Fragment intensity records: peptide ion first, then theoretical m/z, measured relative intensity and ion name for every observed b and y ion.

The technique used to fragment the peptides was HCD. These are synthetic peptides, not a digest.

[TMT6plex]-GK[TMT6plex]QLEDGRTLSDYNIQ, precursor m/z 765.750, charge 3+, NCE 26
147.076 , 176 "y1"
260.160 , 118 "y2"
443.300 , 59 "b4²⁺"
507.821 , 118 "b5²⁺"
565.335 , 705 "b6²⁺"
879.991 , 235 "b12²⁺"
961.523 , 118 "b13²⁺"
1018.544 , 999 "b14²⁺"
1075.086 , 353 "b15²⁺"
1166.580 , 118 "y10"

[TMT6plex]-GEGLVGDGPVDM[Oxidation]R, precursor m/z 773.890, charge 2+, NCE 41
175.119 , 542 "y1"
287.192 , 228 "b1"
322.154 , 285 "y2"
416.234 , 400 "b2"
473.256 , 628 "b3"
586.340 , 999 "b4"
685.408 , 400 "b5"
690.324 , 57 "y6"
742.430 , 228 "b6"
857.457 , 714 "b7"
914.478 , 314 "b8"
1110.599 , 29 "b10"
1225.626 , 86 "b11"

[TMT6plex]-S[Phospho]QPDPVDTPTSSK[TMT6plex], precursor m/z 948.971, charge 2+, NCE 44
376.276 , 669 "y1"
397.169 , 370 "b1"
463.308 , 500 "y2"
525.227 , 50 "b2"
550.340 , 519 "y3"
651.387 , 180 "y4"
737.307 , 80 "b4"
748.440 , 999 "y5"
849.488 , 380 "y6"
964.515 , 170 "y7"
1063.583 , 60 "y8"
1160.636 , 120 "y9"

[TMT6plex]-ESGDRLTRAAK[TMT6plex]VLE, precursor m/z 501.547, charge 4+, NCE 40
148.060 , 380 "y1"
261.145 , 360 "y2"
359.213 , 340 "b1"
360.213 , 40 "y3"
382.214 , 200 "b8³⁺"
387.701 , 420 "b5²⁺"
429.572 , 20 "b10³⁺"
444.243 , 80 "b6²⁺"
446.245 , 120 "b2"
462.631 , 999 "y10³⁺"
494.767 , 100 "b7²⁺"
500.974 , 40 "y11³⁺"
503.266 , 280 "b3"
508.327 , 40 "y7²⁺"
519.981 , 180 "y12³⁺"
548.658 , 80 "b11³⁺"
548.991 , 679 "y13³⁺"
558.851 , 280 "y8²⁺"
581.681 , 60 "b12³⁺"
615.393 , 599 "y9²⁺"
618.293 , 759 "b4"
643.854 , 200 "b10²⁺"
717.471 , 60 "y4"
788.508 , 40 "y5"
859.545 , 40 "y6"

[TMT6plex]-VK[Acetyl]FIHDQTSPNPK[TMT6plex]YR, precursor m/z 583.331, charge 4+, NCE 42
175.119 , 330 "y1"
250.176 , 140 "b2²⁺"
329.239 , 220 "b1"
338.182 , 60 "y2"
396.750 , 110 "y4²⁺"
448.781 , 100 "b5²⁺"
453.772 , 20 "y5²⁺"
499.344 , 999 "b2"
502.298 , 210 "y6²⁺"
506.295 , 190 "b6²⁺"
524.609 , 50 "y11³⁺"
545.814 , 150 "y7²⁺"
570.324 , 100 "b7²⁺"
596.338 , 150 "y8²⁺"
620.848 , 40 "b8²⁺"
646.413 , 879 "b3"
660.367 , 190 "y9²⁺"
717.881 , 230 "y10²⁺"
759.497 , 380 "b4"
786.410 , 90 "y11²⁺"
792.493 , 80 "y4"
906.536 , 30 "y5"
1003.589 , 130 "y6"
1011.582 , 30 "b6"
1090.621 , 50 "y7"
1191.668 , 30 "y8"

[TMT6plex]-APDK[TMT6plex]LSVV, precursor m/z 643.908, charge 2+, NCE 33
217.155 , 20 "y2"
301.207 , 999 "b1"
398.260 , 10 "b2"
435.776 , 150 "b4²⁺"
492.318 , 350 "b5²⁺"
493.808 , 120 "y7²⁺"
513.287 , 480 "b3"
535.834 , 719 "b6²⁺"
585.368 , 909 "b7²⁺"
774.529 , 260 "y5"
870.545 , 10 "b4"
986.608 , 420 "y7"

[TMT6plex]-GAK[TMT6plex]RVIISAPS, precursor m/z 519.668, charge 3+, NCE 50
203.103 , 999 "y2"
274.140 , 20 "y3"
287.192 , 60 "b1"
358.247 , 160 "b3²⁺"
436.298 , 240 "b4²⁺"
485.832 , 120 "b5²⁺"
542.374 , 170 "b6²⁺"
598.916 , 80 "b7²⁺"
642.432 , 70 "b8²⁺"
715.487 , 20 "b3"
1083.740 , 30 "b6"

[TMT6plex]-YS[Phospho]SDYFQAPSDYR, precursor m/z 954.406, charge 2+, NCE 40
175.119 , 190 "y1"
338.182 , 999 "y2"
393.234 , 120 "b1"
637.294 , 70 "y5"
708.331 , 40 "y6"
762.291 , 20 "b4"
836.390 , 20 "y7"
925.354 , 20 "b5"
983.458 , 20 "y8"
1146.521 , 90 "y9"
1200.481 , 10 "b7"
1348.580 , 10 "y11"

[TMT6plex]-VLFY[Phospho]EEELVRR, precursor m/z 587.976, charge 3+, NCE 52
175.119 , 809 "y1"
215.648 , 20 "y3²⁺"
329.239 , 999 "b1"
331.220 , 10 "y2"
336.711 , 30 "y5²⁺"
401.233 , 20 "y6²⁺"
430.288 , 20 "y3"
442.323 , 799 "b2"
543.373 , 30 "y4"
589.391 , 280 "b3"
832.421 , 30 "b4"
961.463 , 10 "b5"